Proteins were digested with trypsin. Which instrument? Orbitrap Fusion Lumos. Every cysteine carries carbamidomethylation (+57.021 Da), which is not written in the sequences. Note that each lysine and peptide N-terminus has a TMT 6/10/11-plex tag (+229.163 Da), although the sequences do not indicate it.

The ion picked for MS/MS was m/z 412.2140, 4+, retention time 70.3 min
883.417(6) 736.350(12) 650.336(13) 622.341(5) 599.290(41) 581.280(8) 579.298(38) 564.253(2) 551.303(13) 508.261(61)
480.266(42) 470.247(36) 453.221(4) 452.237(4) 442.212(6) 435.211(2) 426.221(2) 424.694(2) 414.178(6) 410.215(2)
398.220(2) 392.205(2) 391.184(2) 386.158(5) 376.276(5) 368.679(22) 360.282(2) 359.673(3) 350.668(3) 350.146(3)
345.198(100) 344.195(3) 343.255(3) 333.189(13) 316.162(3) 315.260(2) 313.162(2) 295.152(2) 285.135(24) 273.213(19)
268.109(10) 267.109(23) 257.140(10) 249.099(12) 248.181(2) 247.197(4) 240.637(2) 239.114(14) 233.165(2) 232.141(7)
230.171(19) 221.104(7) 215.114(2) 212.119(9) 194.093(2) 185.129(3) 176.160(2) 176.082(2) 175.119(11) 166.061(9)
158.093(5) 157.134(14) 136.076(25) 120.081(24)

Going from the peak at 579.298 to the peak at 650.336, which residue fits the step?
The peaks are 71.038 apart, matching alanine (A) with residue mass 71.037.

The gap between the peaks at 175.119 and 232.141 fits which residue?
gap=57.022; residue=glycine (G); residue mass=57.021

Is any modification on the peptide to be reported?
Nope.

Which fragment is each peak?
120.081 -> immonium F, 136.076 -> immonium Y, 157.134 -> internal-AI-CO, 158.093 -> y1-NH3, 175.119 -> y1, 185.129 -> internal-AI, 215.114 -> y2-NH3, 221.104 -> internal-HT-H2O, 230.171 -> whole tag, 232.141 -> y2, 239.114 -> internal-HT, 249.099 -> internal-HE-H2O, 257.140 -> internal-FH-CO, 267.109 -> internal-HE, 285.135 -> internal-FH, 316.162 -> y3-NH3, 333.189 -> y3, 345.198 -> b1, 359.673 -> y6-H2O++, 368.679 -> y6++, 398.220 -> internal-IFH, 414.178 -> internal-FHE, 442.212 -> y7++, 452.237 -> y4-H2O, 453.221 -> y4-NH3, 470.247 -> y4, 480.266 -> a2, 508.261 -> b2, 551.303 -> a3, 579.298 -> b3, 581.280 -> y5-H2O, 599.290 -> y5, 622.341 -> a4, 650.336 -> b4, 736.350 -> y6, 883.417 -> y7

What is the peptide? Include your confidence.
DYAAIFHEHTGR
Probability correct: 99%

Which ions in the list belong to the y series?
y1, y2, y3, y4, y5, y6 and y7.

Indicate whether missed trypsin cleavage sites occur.
Missed cleavages: none.